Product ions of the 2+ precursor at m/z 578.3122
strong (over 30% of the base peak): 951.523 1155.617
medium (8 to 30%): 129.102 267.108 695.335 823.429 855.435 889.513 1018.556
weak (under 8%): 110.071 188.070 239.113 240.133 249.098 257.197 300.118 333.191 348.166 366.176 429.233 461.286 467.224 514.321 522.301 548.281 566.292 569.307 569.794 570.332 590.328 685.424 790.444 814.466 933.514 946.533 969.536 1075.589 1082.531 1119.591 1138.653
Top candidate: HEVTVEKKW
Conf.: very high, 99%
Mods: none
Molecular formula: C53H82N14O15
Theoretical neutral mass: 1154.6084 Da
Precursor mass error: +1.2 ppm
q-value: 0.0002
Ion assignments: 1155.617 (precursor), 951.523 (b8), 889.513 (y7), 267.108 (b2), 695.335 (b6), 823.429 (b7), 1018.556 (y8), 333.191 (y2), 110.071 (H immonium), 790.444 (y6), 569.307 (precursor-18(2+)), 366.176 (b3), 933.514 (b8-18), 461.286 (y3), 566.292 (b5), 548.281 (b5-18), 239.113 (a2), 249.098 (b2-18), 467.224 (b4), 257.197 (int(KK)), 429.233 (int(EVTV)), 569.794 (precursor-17(2+)), 590.328 (y4)

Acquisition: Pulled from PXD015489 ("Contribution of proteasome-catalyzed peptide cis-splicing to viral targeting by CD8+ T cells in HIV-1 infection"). Sampled organism(s): Homo sapiens. Sample details: strain: C8166; material: T cell line cells; treatment: uninfected; extract: HLA class I-bound peptides (W6/32 immunoprecipitation). No protease step here; the peptides were measured undigested. The instrument was Orbitrap Fusion Lumos.